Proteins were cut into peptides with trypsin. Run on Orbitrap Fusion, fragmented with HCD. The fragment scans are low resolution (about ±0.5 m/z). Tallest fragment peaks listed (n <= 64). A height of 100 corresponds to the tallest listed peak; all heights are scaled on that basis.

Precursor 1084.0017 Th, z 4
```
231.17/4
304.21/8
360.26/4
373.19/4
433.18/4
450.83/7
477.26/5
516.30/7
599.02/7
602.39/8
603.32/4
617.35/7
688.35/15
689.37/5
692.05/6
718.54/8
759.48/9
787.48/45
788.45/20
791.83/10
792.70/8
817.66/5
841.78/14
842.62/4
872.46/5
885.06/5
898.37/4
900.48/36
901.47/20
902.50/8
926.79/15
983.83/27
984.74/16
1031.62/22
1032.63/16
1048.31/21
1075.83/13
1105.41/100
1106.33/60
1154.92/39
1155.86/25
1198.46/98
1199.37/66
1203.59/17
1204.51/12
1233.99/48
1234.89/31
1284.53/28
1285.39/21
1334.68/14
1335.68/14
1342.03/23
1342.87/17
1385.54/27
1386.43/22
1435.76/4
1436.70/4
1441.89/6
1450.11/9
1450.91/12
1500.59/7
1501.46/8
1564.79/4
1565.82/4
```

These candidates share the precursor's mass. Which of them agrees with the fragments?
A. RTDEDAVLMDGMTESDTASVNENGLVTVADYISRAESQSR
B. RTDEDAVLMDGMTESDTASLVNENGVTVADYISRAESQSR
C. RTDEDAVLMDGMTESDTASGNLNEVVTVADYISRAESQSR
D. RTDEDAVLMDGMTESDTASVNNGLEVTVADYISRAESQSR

Candidate A. The matched b and y ions number 33 for A, 30 for B, 29 for C and 30 for D.

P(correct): 0.99
Peak annotations: 477.26 -> y4; 599.02 -> y10++; 692.05 -> y12++; 841.78 -> y15++; 926.79 -> y17++; 983.83 -> y18++; 1048.31 -> y19++; 1105.41 -> y20++; 1154.92 -> y21++; 1198.46 -> y22++; 1233.99 -> y23++; 1284.53 -> y24++; 1342.03 -> y25++; 1385.54 -> y26++; 1450.11 -> y27++; 1500.59 -> y28++; 617.35 -> b5; 688.35 -> b6; 787.48 -> b7; 900.48 -> b8; 450.83 -> b8++; 1031.62 -> b9; 516.30 -> b9++; 1203.59 -> b11; 602.39 -> b11++; 1334.68 -> b12; 1435.76 -> b13; 718.54 -> b13++; 759.48 -> a7; 872.46 -> a8; 689.37 -> b6 13C; 788.45 -> b7 13C; 901.47 -> b8 13C; 1032.63 -> b9 13C; 1204.51 -> b11 13C; 1335.68 -> b12 13C; 1436.70 -> b13 13C